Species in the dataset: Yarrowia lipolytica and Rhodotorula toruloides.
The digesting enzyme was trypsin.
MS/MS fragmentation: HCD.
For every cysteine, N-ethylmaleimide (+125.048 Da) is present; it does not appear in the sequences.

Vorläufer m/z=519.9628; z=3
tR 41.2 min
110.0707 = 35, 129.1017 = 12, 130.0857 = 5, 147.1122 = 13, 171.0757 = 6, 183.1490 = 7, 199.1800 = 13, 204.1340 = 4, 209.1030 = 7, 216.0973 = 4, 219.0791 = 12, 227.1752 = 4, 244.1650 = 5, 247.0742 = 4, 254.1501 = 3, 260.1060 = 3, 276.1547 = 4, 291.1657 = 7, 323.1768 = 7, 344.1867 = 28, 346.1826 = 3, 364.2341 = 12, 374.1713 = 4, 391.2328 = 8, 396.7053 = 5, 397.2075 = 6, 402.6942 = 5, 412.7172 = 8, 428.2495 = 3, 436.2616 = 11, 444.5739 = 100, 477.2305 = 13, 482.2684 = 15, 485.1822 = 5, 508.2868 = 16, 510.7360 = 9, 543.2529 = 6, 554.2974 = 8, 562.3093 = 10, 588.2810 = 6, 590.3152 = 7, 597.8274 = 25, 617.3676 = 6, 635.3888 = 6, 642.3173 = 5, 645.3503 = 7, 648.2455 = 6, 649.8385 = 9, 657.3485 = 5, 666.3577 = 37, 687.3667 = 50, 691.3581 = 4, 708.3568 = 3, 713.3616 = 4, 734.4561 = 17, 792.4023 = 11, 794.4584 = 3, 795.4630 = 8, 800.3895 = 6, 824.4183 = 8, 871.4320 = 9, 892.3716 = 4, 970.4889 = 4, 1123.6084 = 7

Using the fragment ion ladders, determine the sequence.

Given a precursor m/z of 519.9628 and a charge of 3+, the neutral mass equals 1556.867 Da.

y-ion series, C-terminus onward, starting at 19.018 (water plus a proton):
y1 147.1122: +128.0944 = K
y2 204.1340: +57.0218 = G
y3 291.1657: +87.0317 = S
y 477.2305: +186.0648 = a gap that could be W, or A + D, or E + G
y 590.3152: +113.0847 = L/I
y 687.3667: +97.0515 = P
y 824.4183: +137.0516 = H
y 1123.6084: +299.1901 = an unassigned stretch
Between the last y ion and the whole peptide (MH+): 434.27 = an unassigned stretch

Stepping through the b ions from the N-terminus, beginning from a proton (1.007):
b2 227.1752: +226.1679 = tentatively L/I + L/I
b3 364.2341: +137.0589 = H
b 635.3888: +271.1547 = an unassigned stretch
b 734.4561: +99.0673 = V

Across the two ladders, b 364.2341 to the complement of y 1123.6084: 71.04 = A
Across the two ladders, b 635.3888 to the complement of y 1123.6084: 200.12 = a gap that could be L/I + S, or T + V

Together the steps give {226.1679}HA{200.12}VHPL{186.0648}SGK, with each open stretch written as its mass. Mass does not tell L from I, so L stands for either.

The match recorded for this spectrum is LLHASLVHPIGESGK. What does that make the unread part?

226.1679: LL, 226.168 by calculation
200.12: SL, 200.116 by calculation
186.0648: GE, 186.064 by calculation
The whole peptide comes to 1556.867 Da, against 1556.867 measured.

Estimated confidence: very strong, 99%
Assignments: immonium H 110.0707 | y1-H2O 129.1017 | y1-NH3 130.0857 | y1 147.1122 | a2 199.1800 | y2 204.1340 | int. HA 209.1030 | b2 227.1752 | y3 291.1657 | y7++ 344.1867 | b3 364.2341 | int. PIGE 397.2075 | y8++ 412.7172 | b8++ 436.2616 | y13+++ 444.5739 | y5 477.2305 | y14+++ 482.2684 | y11++ 562.3093 | y6 590.3152 | y12++ 597.8274 | b6 635.3888 | y13-H2O++ 657.3485 | y13++ 666.3577 | y7 687.3667 | b7 734.4561 | y8 824.4183 | y11 1123.6084